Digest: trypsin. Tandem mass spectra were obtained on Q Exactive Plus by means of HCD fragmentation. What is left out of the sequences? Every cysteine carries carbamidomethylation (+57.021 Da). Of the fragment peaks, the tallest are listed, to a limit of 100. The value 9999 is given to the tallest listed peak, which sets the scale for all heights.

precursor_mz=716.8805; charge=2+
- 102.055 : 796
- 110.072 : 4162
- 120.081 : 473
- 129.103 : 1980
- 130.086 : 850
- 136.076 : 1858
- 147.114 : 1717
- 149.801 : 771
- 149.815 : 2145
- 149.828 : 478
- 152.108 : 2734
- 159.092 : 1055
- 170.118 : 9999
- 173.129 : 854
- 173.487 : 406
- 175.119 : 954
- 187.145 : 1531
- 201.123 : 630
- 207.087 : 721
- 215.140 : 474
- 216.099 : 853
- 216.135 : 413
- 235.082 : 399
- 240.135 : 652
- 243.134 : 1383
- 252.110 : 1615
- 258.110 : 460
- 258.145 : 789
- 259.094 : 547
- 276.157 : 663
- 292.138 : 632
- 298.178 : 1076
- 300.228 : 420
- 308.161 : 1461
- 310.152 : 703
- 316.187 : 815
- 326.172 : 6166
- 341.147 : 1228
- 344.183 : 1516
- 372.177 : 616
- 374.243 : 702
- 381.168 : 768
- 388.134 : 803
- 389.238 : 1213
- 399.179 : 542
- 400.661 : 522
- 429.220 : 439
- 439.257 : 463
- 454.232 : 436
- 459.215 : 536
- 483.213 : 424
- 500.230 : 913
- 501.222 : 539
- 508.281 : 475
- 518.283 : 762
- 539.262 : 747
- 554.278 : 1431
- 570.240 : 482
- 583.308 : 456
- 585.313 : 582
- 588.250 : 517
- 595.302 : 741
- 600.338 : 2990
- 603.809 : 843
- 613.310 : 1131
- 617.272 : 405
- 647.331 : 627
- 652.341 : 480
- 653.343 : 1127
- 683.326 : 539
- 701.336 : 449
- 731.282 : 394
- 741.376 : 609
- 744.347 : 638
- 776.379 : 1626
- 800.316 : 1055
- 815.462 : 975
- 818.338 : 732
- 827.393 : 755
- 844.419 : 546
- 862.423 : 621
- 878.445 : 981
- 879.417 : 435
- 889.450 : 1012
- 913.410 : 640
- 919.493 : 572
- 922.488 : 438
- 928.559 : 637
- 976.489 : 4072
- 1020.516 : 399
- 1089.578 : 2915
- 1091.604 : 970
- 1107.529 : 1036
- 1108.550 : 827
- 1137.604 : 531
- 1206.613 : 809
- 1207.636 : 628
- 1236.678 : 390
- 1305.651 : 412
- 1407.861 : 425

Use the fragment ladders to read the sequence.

For the precursor at m/z 716.8805 in charge state 2+, the neutral mass is 1431.746 Da.

The y series goes from the C-terminus, and its starting value is water plus a proton (19.018):
y1 147.114: +128.096 = K
y2 276.157: +129.043 = E
y3 389.238: +113.081 = L/I
y4 518.283: +129.045 = E
y5 647.331: +129.048 = E
y6 776.379: +129.048 = E
y7 889.450: +113.071 = L/I
y8 976.489: +87.039 = S
y9 1089.578: +113.089 = L/I
From the last y ion to the intact peptide (MH+): 343.18 = residues left unassigned

Together the steps give [343.18 Da]LSLEEELEK, with each open stretch written as its mass. L = Leu or Ile.

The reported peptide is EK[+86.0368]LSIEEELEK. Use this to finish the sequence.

The gap of 343.18 is EK[+86.0368], calculated 343.174.
Total: 1431.734 Da calculated, 1431.746 Da from the precursor.

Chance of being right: 0.90
Peak annotations:
* 326.172 = b_2-H2O
* 976.489 = y_8
* 1089.578 = y_9
* 129.103 = y_1-H2O
* 147.114 = y_1
* 776.379 = y_6
* 344.183 = b_2
* 389.238 = y_3
* 889.450 = y_7
* 130.086 = y_1-NH3
* 316.187 = a_2
* 388.134 = EEE internal
* 102.055 = a_1
* 258.145 = y_2-H2O
* 518.283 = y_4
* 276.157 = y_2
* 647.331 = y_5
* 372.177 = IEE internal
* 501.222 = IEEE internal
* 652.341 = y_10²⁺
* 439.257 = b_3-H2O